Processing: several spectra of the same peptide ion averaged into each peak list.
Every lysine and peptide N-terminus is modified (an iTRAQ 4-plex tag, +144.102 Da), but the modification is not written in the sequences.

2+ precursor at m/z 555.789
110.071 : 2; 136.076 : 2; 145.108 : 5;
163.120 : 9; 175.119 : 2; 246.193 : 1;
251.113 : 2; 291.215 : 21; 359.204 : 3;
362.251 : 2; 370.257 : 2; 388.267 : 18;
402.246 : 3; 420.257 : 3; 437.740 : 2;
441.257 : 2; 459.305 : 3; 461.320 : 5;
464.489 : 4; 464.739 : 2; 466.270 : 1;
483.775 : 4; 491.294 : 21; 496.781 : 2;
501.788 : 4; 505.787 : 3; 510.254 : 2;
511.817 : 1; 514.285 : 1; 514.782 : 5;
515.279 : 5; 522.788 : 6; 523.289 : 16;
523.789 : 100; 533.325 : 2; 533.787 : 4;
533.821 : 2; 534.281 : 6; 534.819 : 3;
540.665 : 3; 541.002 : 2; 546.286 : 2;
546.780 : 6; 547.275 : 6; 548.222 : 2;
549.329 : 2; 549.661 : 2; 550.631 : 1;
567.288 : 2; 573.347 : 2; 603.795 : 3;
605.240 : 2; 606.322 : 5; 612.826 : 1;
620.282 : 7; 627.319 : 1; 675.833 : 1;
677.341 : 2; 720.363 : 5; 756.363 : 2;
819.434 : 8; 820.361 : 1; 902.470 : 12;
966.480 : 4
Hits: {"M[+15.9949]VNDAEK": "near certain"}
Modifications: oxidation on M1 | Chemical formula: C40[13C]6H79N11[15N]2O16S | Theoretical neutral mass: 1109.5630 Da | Share of listed intensity explained: 54% | Bond coverage: 6 of 6
Ion assignments:
- 145.11: cleaved tag
- 291.22: y1
- 402.25: y2-H2O
- 420.26: y2
- 441.26: b3-CH4SO
- 491.29: y3
- 523.79: precursor-CH4SO^2
- 546.78: precursor-H2O^2
- 547.28: precursor-NH3^2
- 606.32: y4
- 620.28: b4
- 627.32: b5-CH4SO
- 720.36: y5
- 756.36: b6-CH4SO
- 819.43: y6
- 820.36: b6

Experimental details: organism=Plasmodium falciparum. Method used for fragmentation: HCD.